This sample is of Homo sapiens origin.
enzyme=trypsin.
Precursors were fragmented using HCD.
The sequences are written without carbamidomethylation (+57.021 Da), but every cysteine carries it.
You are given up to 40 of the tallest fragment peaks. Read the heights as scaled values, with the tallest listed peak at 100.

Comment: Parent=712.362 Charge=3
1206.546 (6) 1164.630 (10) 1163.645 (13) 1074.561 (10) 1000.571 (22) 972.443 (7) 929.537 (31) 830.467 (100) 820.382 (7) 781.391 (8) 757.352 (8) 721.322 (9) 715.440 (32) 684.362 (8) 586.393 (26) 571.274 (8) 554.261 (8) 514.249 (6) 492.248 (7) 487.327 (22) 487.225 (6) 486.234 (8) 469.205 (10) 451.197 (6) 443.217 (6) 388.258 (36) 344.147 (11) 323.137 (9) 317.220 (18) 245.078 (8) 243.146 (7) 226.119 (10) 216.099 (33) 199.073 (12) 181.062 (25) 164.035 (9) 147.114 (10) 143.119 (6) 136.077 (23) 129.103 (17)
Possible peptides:
1. SQGNVDNKEYAVN(+0.98)EVVAGIK (near certain, 99%)
Backbone bonds with an ion: 12 of 19
Observed mass: 2134.064 Da
Residues whose order the peaks leave open: S1-Q2, G3-V5, D6-E9, G18-I19
Marked peaks: 129.10 -> y1-H2O, 136.08 -> imm(Y), 147.11 -> y1, 199.07 -> b2-NH3, 216.10 -> b2, 243.15 -> int NK, 245.08 -> int N(+0.98)E, 317.22 -> y3, 344.15 -> int VN(+0.98)E, 388.26 -> y4, 443.22 -> int VN(+0.98)EV, 469.21 -> b5-NH3, 486.23 -> b5, 487.33 -> y5, 492.25 -> int KEYA, 586.39 -> y6, 715.44 -> y7, 830.47 -> y8, 929.54 -> y9, 972.44 -> b9, 1000.57 -> y10, 1163.65 -> y11, 1206.55 -> b11